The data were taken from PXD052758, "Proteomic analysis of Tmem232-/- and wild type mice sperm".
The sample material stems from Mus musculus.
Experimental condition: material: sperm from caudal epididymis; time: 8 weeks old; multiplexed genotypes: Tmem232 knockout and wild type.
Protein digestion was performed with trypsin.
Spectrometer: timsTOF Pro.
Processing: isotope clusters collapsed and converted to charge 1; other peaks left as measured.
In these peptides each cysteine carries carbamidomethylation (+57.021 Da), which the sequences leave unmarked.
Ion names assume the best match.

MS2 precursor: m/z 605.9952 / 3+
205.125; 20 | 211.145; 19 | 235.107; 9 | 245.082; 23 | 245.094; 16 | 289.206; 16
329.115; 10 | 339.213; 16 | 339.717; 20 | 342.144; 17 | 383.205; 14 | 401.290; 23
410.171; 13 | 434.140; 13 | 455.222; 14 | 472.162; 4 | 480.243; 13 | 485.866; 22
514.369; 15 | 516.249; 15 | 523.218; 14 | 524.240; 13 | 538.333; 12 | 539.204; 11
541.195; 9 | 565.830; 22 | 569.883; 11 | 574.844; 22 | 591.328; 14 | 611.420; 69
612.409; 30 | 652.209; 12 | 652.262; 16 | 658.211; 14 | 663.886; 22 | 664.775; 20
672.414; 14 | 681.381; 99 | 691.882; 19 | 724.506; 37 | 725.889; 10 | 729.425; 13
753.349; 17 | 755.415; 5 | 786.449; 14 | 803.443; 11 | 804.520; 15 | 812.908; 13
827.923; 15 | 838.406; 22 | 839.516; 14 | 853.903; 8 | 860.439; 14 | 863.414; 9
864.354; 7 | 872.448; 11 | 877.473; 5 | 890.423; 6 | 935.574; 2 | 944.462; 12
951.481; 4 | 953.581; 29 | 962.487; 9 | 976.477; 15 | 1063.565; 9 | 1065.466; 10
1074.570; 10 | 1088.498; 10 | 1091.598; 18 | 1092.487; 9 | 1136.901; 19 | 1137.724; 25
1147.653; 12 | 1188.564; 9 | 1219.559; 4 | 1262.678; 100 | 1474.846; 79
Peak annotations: 401.290 is y3 +LLR, 514.369 is y4 +L, 611.420 is y5 +P, 724.506 is y6 +L, 953.581 is y8 +ND, 1147.653 is y10 +GH, 1262.678 is y11 +D, 681.381 is y12++ +V, 1474.846 is y13 +L, 786.449 is y14++ +P, 245.094 is b2 +D(-18.01)F, 342.144 is b3 +P, 455.222 is b4 +L, 863.414 is b8, 1092.487 is b10 +ND, 935.574 is y8-H2O, 565.830 is y10-NH3++, 812.908 is b15-NH3++, 211.145 is int(PL)
Assignment: D(-18.01)FPLVDGHNDLPLLLR
Confidence: fairly high
PTMs: dehydration on D1
Matched intensity: 43%
Bond coverage: 10 of 15
Species: Mus musculus
Stretches of unproven order: D1-F2, G7-H8, N9-D10, L14-R16